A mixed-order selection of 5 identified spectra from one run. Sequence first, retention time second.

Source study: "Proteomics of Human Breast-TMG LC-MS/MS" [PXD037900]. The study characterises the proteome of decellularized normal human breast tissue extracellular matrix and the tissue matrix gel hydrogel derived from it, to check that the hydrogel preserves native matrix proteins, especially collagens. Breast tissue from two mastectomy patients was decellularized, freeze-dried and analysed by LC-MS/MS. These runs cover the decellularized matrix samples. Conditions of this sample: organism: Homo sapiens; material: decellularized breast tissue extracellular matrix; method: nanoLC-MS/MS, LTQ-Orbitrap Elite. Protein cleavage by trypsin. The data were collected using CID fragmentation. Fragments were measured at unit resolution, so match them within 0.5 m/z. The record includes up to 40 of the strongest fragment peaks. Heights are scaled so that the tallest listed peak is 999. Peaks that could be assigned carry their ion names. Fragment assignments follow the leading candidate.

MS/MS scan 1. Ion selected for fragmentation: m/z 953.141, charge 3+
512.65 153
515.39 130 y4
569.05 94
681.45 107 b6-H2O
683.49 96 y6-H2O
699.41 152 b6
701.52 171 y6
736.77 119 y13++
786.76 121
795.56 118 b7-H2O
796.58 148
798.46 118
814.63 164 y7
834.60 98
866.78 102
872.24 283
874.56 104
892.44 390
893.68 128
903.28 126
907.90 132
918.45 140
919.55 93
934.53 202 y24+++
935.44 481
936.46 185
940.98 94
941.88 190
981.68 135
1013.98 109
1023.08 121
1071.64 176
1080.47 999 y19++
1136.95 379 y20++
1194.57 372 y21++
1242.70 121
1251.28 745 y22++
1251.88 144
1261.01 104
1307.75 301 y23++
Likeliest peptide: GWINDINETQNTSVNFPIIADPDRK
Certainty: 99%
Retention time: 197.1 min

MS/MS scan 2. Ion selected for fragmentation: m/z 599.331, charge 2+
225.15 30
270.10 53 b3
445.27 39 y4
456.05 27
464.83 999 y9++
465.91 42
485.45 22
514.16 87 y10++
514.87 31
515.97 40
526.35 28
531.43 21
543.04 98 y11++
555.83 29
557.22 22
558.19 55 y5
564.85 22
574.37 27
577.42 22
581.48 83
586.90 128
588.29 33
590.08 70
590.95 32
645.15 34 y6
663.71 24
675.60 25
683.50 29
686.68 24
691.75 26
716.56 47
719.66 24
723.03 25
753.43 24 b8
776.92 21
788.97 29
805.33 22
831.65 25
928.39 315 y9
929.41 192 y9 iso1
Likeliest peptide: IGVPDASIAQAR
Certainty: 99%
Retention time: 126.7 min

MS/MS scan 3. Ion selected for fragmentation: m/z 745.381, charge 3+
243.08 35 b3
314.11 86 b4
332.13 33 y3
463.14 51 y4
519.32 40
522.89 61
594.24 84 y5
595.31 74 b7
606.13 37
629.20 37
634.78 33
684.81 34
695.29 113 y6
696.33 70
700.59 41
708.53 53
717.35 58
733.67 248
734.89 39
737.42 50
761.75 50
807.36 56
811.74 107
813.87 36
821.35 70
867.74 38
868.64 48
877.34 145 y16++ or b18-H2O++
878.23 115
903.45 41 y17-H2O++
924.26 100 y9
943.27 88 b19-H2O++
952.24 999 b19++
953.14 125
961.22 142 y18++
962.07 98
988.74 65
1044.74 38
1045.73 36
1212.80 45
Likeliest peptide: AGNAPAILQVFEVGTATMMNAK
Certainty: 99%
Retention time: 243.6 min

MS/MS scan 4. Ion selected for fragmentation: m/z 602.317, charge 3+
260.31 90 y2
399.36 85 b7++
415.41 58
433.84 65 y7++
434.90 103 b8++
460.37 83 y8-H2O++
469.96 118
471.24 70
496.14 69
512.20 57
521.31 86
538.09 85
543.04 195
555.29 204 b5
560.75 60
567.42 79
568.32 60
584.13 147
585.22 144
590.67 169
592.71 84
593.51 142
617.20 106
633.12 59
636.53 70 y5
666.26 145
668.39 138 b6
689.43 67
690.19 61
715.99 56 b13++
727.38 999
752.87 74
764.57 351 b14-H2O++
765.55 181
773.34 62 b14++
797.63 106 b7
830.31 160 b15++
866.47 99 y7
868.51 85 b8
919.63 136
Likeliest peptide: RADLVIEAATENFDLK
Certainty: 99%
Retention time: 174.1 min

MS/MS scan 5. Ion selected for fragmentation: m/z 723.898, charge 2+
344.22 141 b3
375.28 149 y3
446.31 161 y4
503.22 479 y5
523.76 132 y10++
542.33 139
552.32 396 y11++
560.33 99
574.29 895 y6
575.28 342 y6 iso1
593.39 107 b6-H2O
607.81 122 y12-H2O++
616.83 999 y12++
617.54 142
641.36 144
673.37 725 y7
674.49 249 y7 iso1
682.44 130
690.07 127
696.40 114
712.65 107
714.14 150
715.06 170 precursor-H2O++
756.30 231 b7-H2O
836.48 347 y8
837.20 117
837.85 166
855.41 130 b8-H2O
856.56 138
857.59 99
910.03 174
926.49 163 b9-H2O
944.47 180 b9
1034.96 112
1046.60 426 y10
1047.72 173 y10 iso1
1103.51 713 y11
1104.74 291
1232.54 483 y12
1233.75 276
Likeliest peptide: TIEGPLYVAGATVR
Certainty: 99%
Retention time: 151.7 min